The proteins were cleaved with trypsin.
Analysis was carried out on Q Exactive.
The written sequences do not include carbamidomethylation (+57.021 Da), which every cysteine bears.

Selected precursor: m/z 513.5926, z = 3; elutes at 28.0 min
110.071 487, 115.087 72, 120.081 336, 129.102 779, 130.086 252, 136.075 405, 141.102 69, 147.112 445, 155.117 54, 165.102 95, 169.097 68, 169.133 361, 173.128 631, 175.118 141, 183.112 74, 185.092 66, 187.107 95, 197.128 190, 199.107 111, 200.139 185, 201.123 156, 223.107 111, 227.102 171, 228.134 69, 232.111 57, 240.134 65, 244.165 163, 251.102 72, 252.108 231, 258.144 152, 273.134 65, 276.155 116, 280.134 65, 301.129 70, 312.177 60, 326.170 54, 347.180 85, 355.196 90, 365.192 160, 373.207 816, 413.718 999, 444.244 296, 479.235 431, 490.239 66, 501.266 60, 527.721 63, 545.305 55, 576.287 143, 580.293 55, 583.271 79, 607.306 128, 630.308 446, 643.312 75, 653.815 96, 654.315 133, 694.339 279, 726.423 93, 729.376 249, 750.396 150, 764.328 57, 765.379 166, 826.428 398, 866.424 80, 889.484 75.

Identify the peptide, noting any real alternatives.
NLHNPPTASYAPEK
Assignment confidence: 99%

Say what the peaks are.
147.11 = y1, 276.16 = y2, 373.21 = y3, 187.11 = y3(2+), 444.24 = y4, 607.31 = y5, 694.34 = y6, 765.38 = y7, 866.42 = y8, 228.13 = b2, 365.19 = b3, 479.24 = b4, 576.29 = b5, 129.10 = y1-18, 130.09 = y1-17, 258.14 = y2-18, 355.20 = y3-18, 347.18 = b3-18, 280.13 = b5-17(2+), 200.14 = a2, 110.07 = imm H, 136.08 = imm Y
Probably co-isolated: SLPVEEQPK [z=2] - 201.12 = b2, 244.17 = y2, 501.27 = y4, 630.31 = y5, 729.38 = y6, 826.43 = y7